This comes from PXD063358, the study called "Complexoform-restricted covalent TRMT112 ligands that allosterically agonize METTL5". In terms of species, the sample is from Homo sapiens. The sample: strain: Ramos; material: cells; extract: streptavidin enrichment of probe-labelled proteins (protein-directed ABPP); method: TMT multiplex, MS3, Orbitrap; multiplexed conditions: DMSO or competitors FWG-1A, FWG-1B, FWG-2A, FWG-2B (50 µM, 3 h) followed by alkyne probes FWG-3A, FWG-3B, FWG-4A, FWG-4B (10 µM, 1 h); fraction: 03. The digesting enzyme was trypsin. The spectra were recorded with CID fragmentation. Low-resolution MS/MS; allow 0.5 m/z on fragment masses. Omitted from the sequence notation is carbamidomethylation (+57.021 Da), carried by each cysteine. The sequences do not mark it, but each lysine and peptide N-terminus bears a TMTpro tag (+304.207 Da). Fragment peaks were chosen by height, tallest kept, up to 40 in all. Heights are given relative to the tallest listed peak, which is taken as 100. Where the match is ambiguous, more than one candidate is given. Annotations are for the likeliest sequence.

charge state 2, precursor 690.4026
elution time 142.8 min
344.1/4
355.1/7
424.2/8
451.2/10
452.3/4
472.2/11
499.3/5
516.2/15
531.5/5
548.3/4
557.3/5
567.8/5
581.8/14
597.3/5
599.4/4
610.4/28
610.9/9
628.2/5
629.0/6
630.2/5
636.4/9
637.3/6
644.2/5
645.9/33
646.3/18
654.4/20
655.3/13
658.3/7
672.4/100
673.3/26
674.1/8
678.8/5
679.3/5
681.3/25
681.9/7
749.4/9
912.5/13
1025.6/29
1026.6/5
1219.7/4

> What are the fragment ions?
y_4 at 355.1, b_1 at 452.3, b_3 at 636.4, b_4 at 749.4, b_5 at 912.5, b_6 at 1025.6, b_7²⁺ at 581.8, b_8 at 1219.7, b_8²⁺ at 610.4, b_9²⁺ at 645.9, b_2-NH3 at 548.3, a_1 at 424.2, prec-H2O²⁺ at 681.3, b_6 13C at 1026.6

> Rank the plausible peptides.
  FLALYLHGAA [0.99]

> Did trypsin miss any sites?
Missed sites: 0.

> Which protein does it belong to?
Large ribosomal subunit protein mL37 (MRPL37, Q9BZE1), residues 414 to 423.